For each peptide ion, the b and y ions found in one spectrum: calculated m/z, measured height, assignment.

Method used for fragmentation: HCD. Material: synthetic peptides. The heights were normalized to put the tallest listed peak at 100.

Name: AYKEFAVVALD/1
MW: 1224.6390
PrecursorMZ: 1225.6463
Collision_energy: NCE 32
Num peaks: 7
492.245 53 b(4)
639.314 43 b(5)
710.351 84 b(6)
809.419 100 b(7)
908.488 73 b(8)
979.525 36 b(9)
1092.609 24 b(10)

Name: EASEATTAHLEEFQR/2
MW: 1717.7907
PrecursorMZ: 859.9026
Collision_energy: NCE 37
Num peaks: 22
175.119 24 y(1)
201.087 26 b(2)
288.119 36 b(3)
303.178 12 y(2)
417.162 8 b(4)
450.246 32 y(3)
479.741 34 y(7)++
579.289 48 y(4)
616.307 9 y(10)++
708.331 56 y(5)
759.863 7 y(13)++
795.381 7 y(14)++
821.415 71 y(6)
898.390 7 b(9)
958.474 100 y(7)
1029.511 65 y(8)
1130.559 64 y(9)
1140.517 6 b(11)
1231.607 61 y(10)
1302.644 37 y(11)
1431.686 6 y(12)
1518.718 10 y(13)

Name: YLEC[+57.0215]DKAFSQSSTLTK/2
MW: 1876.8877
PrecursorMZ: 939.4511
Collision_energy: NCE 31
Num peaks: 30
147.113 39 y(1)
248.160 79 y(2)
277.155 81 b(2)
361.245 27 y(3)
406.197 31 b(3)
462.292 19 y(4)
549.324 15 y(5)
566.228 8 b(4)
599.327 11 y(11)++
621.777 9 b(10)++
636.356 39 y(6)
665.293 11 b(11)++
681.255 19 b(5)
736.856 65 y(13)++
764.415 18 y(7)
801.377 59 y(14)++
809.350 14 b(6)
851.447 71 y(8)
857.919 26 y(15)++
866.398 9 b(15)++
880.387 42 b(7)
998.515 70 y(9)
1027.455 30 b(8)
1069.552 100 y(10)
1114.487 10 b(9)
1197.647 37 y(11)
1242.546 13 b(10)
1312.674 36 y(12)
1472.705 33 y(13)
1601.748 21 y(14)

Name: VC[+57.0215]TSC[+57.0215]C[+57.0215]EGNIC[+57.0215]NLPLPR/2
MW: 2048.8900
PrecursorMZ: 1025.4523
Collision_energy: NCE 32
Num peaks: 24
175.119 5 y(1)
260.106 21 b(2)
272.172 51 y(2)
361.154 8 b(3)
385.256 6 y(3)
448.186 2 b(4)
482.309 100 y(4)
595.393 18 y(5)
709.436 15 y(6)
801.863 4 y(13)++
869.466 51 y(7)
895.903 2 y(15)++
897.290 2 b(7)
982.550 17 y(8)
1068.354 5 b(9)
1096.593 11 y(9)
1153.615 37 y(10)
1181.438 6 b(10)
1282.657 17 y(11)
1442.688 19 y(12)
1568.596 2 b(13)
1602.719 6 y(13)
1689.751 6 y(14)
1790.798 5 y(15)